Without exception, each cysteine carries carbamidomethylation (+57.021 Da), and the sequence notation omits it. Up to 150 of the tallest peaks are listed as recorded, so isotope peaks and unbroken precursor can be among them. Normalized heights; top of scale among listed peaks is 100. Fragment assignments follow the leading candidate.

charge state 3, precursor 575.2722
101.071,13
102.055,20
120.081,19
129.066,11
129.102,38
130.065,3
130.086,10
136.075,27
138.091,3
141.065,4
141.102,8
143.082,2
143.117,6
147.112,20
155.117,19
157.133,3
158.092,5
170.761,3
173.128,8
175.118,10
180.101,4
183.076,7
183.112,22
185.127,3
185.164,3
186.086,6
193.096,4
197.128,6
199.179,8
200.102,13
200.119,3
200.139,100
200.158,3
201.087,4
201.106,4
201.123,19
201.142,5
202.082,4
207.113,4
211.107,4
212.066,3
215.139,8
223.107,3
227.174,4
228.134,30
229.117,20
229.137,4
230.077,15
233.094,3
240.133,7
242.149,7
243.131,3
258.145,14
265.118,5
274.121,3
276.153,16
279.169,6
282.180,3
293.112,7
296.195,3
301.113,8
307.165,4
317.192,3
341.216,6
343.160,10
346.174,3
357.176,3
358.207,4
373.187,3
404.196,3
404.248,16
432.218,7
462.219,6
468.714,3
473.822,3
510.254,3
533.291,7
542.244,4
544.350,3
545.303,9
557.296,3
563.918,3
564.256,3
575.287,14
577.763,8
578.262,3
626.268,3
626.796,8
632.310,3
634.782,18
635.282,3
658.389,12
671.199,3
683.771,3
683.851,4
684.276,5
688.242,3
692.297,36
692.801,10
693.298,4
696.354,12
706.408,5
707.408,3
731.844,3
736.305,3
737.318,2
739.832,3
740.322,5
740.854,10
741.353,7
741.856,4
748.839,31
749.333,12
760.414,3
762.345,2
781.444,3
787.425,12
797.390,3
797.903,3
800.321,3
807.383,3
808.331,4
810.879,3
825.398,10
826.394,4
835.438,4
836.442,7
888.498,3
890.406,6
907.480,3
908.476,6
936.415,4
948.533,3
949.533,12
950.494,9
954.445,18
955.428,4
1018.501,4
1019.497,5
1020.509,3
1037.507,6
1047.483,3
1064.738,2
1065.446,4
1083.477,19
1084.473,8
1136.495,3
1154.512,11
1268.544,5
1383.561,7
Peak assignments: {"147.112": "y1 +K", "276.153": "y2 +E", "404.248": "y3 +K", "533.291": "y4 +E", "696.354": "y5 +Y", "825.398": "y6 +E", "954.445": "y7 +Q[+0.9840]", "1083.477": "y8 +E", "542.244": "y8(2+)", "1154.512": "y9 +A", "577.763": "y9(2+)", "1268.544": "y10 +N", "634.782": "y10(2+)", "692.297": "y11(2+) +D", "748.839": "y12(2+) +I", "228.134": "b2 +NL", "341.216": "b3 +I", "129.102": "y1-H2O", "130.086": "y1-NH3", "258.145": "y2-H2O", "807.383": "y6-H2O", "404.196": "y6-H2O(2+)", "936.415": "y7-H2O", "468.714": "y7-H2O(2+)", "1136.495": "y9-H2O", "626.268": "y10-NH3(2+)", "739.832": "y12-H2O(2+)", "740.322": "y12-NH3(2+)", "211.107": "b2-NH3", "200.139": "a2", "158.092": "NA-CO internal", "183.076": "AE-H2O internal", "186.086": "NA internal", "199.179": "LI-CO internal", "201.087": "AE internal", "201.123": "ID-CO internal", "202.082": "DN-CO internal", "227.174": "LI internal", "229.117": "ID internal", "230.077": "DN internal", "265.118": "EY-CO internal", "293.112": "EY internal", "301.113": "DNA internal", "343.160": "IDN internal", "102.055": "E immonium", "136.075": "Y immonium", "229.137": "b2 iso1", "578.262": "y9(2+) iso1", "635.282": "y10(2+) iso1", "692.801": "y11(2+) iso1", "693.298": "y11(2+) iso2", "826.394": "y6 iso1", "1084.473": "y8 iso1"}
Sequence: NLIDNAEQ[+0.9840]EYEKEK (0.99)
Modifications: deamidation on Q8
Formula: C73H114N18O30
Precursor error: -0.0 ppm
Intensity explained: 56%
Bonds covered: 12 of 13
Protein: RuBisCO large subunit-binding protein subunit beta, chloroplastic (AXG93_3040s1370, A0A176VZV5)
Protein's organism: Marchantia polymorpha
Measured neutral mass: 1722.795 Da

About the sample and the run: Sample organism: Marchantia polymorpha. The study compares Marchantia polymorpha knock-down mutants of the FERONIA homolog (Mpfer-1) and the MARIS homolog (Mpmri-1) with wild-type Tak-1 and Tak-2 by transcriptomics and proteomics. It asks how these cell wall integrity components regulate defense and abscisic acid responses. The sample: run type: fraction series; material: thallus with rhizoids; pooled conditions: Tak-1, Tak-2, Mpfer-1, Mpmri-1; extract: strong cation exchange fractionation; fraction: SCX fraction 7. Digestion: trypsin. For these measurements the instrument was Q Exactive Plus and fragmentation was done by HCD.